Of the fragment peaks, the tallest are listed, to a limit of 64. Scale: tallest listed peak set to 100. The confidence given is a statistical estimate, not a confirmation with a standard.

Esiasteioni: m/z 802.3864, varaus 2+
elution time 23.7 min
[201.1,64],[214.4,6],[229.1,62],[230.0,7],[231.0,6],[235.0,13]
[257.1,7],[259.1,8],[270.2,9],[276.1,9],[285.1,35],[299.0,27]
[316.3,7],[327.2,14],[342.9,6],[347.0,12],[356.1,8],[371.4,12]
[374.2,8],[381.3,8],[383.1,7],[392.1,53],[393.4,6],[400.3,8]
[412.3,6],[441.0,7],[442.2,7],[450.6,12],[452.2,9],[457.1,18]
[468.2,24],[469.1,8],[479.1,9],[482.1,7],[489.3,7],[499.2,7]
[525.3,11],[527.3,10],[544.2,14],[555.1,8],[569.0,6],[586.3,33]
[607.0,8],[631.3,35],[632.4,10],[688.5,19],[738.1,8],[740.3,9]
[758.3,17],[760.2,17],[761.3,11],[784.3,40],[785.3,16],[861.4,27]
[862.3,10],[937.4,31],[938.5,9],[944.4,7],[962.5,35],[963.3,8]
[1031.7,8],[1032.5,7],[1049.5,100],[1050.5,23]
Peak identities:
y3 +PKR 400.3
y4 +G 457.1
y5 +S 544.2
y6 +S 631.3
y7 +E 760.2
y8 +T 861.4
y9 +T 962.5
y10 +S 1049.5
y10++ 525.3
y11++ +Y 607.0
y12++ +Y 688.5
b2 +DL 229.1
b3 +Y 392.1
b4 +Y 555.1
y2-H2O 285.1
y3-NH3 383.1
y9-H2O 944.4
b3-H2O 374.2
a2 201.1
a4 or y5-NH3 527.3
y6 isotope 632.4
y7 isotope 761.3
y8 isotope 862.3
y10 isotope 1050.5
Peptide candidates: {"DLYYSTTESSGPKR": "almost certain"}
Modified residues: none; Formula: C69H106N18O26; Calculated mass: 1602.7526 Da; Precursor mass error: +3.5 ppm; Matched intensity: 57%; Backbone bonds with an ion: 10 of 13; Protein: Protein DltD (dltD, P39578); Taxon: Bacillus subtilis; Measured neutral mass: 1602.758 Da

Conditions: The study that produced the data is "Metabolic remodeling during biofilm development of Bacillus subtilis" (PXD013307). The sample under study is from Bacillus subtilis subsp. subtilis NCIB 3610 = ATCC 6051 = DSM 10. Conditions of this sample: strain: NCIB 3610; material: pellicle biofilm cells; time: 32 h. Proteins were subjected to digestion with trypsin. The technique used to fragment the peptides was HCD. Fragment m/z values are accurate only to about 0.5.